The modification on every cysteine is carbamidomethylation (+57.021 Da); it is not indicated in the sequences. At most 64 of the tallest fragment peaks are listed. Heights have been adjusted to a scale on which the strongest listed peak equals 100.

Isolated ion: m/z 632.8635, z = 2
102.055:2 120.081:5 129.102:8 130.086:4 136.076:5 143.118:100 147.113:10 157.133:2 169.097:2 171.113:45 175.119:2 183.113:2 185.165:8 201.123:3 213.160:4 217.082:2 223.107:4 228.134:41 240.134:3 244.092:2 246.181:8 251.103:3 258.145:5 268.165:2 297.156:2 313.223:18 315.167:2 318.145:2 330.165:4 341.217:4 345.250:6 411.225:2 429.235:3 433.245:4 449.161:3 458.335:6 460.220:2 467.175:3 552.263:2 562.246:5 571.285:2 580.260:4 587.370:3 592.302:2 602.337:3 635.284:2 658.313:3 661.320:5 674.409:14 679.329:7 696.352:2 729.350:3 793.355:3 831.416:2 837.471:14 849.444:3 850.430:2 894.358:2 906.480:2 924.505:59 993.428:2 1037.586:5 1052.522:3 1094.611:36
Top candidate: AVGISYSELVVK
Reliability: almost certain
Precursor error: +3.9 ppm; Source protein: D-alanine--D-alanine ligase (ddl, Q2SZI1); Species: Burkholderia thailandensis; Order not shown by the fragments: A1-V2
Fragment matches: 147.113 = y1+ | 246.181 = y2+ | 345.250 = y3+ | 458.335 = y4+ | 587.370 = y5+ | 674.409 = y6+ | 837.471 = y7+ | 924.505 = y8+ | 1037.586 = y9+ | 1094.611 = y10+ | 171.113 = b2+ | 228.134 = b3+ | 341.217 = b4+ | 129.102 = y1-H2O+ | 130.086 = y1-NH3+ | 143.118 = a2+ | 313.223 = a4+ | 183.113 = internal-IS-H2O | 185.165 = internal-LV-CO | 201.123 = internal-IS | 213.160 = internal-LV | 217.082 = internal-SE | 223.107 = internal-SY-CO | 240.134 = internal-GIS-H2O | 251.103 = internal-SY | 258.145 = internal-GIS | 330.165 = internal-SEL | 429.235 = internal-SELV | 467.175 = internal-SYSE | 102.055 = imm(E) | 136.076 = imm(Y)

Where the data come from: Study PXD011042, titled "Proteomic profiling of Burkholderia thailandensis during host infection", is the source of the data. Organisms in this study: Homo sapiens and Burkholderia thailandensis. Experimental condition: extract: total lysate (input); fraction: gel band 10. Proteolysis: trypsin. The data come from Q Exactive.